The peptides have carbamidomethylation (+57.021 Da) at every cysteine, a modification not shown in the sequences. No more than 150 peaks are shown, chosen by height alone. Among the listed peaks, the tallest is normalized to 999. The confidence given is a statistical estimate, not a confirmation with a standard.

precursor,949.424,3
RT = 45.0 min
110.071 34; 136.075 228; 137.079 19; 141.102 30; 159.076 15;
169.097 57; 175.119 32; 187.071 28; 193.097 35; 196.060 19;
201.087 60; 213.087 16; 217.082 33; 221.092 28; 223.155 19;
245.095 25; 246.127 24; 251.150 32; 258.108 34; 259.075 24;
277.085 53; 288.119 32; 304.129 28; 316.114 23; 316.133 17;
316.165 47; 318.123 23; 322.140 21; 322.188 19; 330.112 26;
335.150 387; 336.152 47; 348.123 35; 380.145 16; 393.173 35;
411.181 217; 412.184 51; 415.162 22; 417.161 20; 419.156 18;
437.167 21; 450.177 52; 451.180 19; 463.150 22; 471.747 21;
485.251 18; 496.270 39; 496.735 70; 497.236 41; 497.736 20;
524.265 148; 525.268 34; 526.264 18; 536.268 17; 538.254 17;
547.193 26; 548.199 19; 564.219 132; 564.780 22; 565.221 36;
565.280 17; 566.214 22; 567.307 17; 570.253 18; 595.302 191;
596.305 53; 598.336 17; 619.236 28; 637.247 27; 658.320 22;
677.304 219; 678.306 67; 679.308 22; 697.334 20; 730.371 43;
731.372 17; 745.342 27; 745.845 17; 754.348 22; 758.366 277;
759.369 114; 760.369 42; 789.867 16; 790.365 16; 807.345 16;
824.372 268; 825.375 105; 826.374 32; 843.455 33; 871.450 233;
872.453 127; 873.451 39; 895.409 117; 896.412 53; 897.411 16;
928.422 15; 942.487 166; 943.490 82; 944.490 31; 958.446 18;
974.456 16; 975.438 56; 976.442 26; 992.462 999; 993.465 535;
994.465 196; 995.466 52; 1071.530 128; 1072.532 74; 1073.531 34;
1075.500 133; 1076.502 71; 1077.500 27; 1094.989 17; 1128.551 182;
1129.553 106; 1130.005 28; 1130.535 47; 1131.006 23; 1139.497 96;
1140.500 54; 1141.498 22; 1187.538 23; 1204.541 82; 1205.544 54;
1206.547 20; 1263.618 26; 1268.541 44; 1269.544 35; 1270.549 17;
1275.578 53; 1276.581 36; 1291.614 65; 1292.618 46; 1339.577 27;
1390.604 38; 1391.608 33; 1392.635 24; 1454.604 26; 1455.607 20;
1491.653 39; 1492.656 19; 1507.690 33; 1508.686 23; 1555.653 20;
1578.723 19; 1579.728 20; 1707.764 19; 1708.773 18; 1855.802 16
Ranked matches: {"CIHIAYIAEGYTDAEM(ox)PAFLNDCR": "99%"}
Elemental formula: C123H184N32O40S3
Theoretical neutral mass: 2845.2510 Da
Explained intensity: 95%
Cleavages seen: 21 of 23
Precursor neutral mass: 2845.250 Da
Matched peaks:
110.07,immonium H
136.08,immonium Y
137.08,immonium Y iso1
141.10,internal PA-CO
159.08,internal EG-CO
169.10,internal PA
175.12,y1
187.07,internal EG
193.10,internal GY-CO
201.09,internal AE
217.08,y3-NH3++
221.09,internal GY
223.16,internal IH-CO
245.10,internal M(ox)P
246.13,a2
251.15,internal IH
258.11,internal AEG
259.08,internal EM(ox)-H2O
277.09,internal EM(ox)
288.12,internal TDA
304.13,internal GYT-H2O
316.11,internal DAE
316.13,internal M(ox)PA
316.17,internal PAF
318.12,y2-NH3
322.14,internal GYT
322.19,internal HIA
330.11,internal AEM(ox)-H2O
335.15,y2
336.15,y2 iso1
348.12,internal AEM(ox)
380.15,internal YTD
393.17,b3-H2O
411.18,b3
412.18,b3 iso1
417.16,internal TDAE
437.17,internal GYTD
450.18,y3
451.18,internal EGYT
463.15,internal DAEM(ox)
471.75,b8++
485.25,internal HIAY
496.27,a4
496.74,y8++
497.24,y8++ iso1
497.74,y8++ iso2
524.27,b4
525.27,b4 iso1
536.27,b9++
538.25,y9-CH4SO++
547.19,y4-NH3
548.20,y4-NH3 iso1
564.22,y4
564.78,b10++
565.22,y4 iso1
565.28,b10++ iso1
567.31,a5
570.25,y9++
595.30,b5
596.31,b5 iso1
658.32,internal PAFLND
677.30,y5
678.31,y5 iso1
679.31,y5 iso2
730.37,a6
731.37,a6 iso1
745.34,b13-H2O++
745.85,b13-H2O++ iso1
754.35,b13++
758.37,b6
759.37,b6 iso1
760.37,b6 iso2
789.87,b14++
790.37,b14++ iso1
807.35,y6-NH3
824.37,y6
825.38,y6 iso1
826.37,y6 iso2
843.46,a7
871.45,b7
872.45,b7 iso1
873.45,b7 iso2
895.41,y7
896.41,y7 iso1
897.41,y7 iso2
942.49,b8
943.49,b8 iso1
944.49,b8 iso2
974.46,y8-H2O
975.44,y8-NH3
976.44,y8-NH3 iso1
992.46,y8
993.47,y8 iso1
994.47,y8 iso2
995.47,y8 iso3
1071.53,b9
1072.53,b9 iso1
1073.53,b9 iso2
1075.50,y9-CH4SO
1076.50,y9-CH4SO iso1
1077.50,y9-CH4SO iso2
1128.55,b10
1129.55,b10 iso1
1139.50,y9
1140.50,y9 iso1
1141.50,y9 iso2
1204.54,y10-CH4SO
1205.54,y10-CH4SO iso1
1206.55,y10-CH4SO iso2
1263.62,a11
1268.54,y10
1269.54,y10 iso1
1270.55,y10 iso2
1275.58,y11-CH4SO
1276.58,y11-CH4SO iso1
1291.61,b11
1292.62,b11 iso1
1339.58,y11
1390.60,y12-CH4SO
1391.61,y12-CH4SO iso1
1454.60,y12
1455.61,y12 iso1
1491.65,y13-CH4SO
1492.66,y13-CH4SO iso1
1507.69,b13
1508.69,b13 iso1
1555.65,y13
1578.72,b14
1579.73,b14 iso1
1707.76,b15
1708.77,b15 iso1

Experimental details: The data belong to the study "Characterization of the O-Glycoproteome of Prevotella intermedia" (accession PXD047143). The origin of the sample is Prevotella intermedia ATCC 25611 = DSM 20706. Conditions of this sample: strain: ATCC 25611. Proteolysis: trypsin. The data come from Orbitrap Fusion Lumos.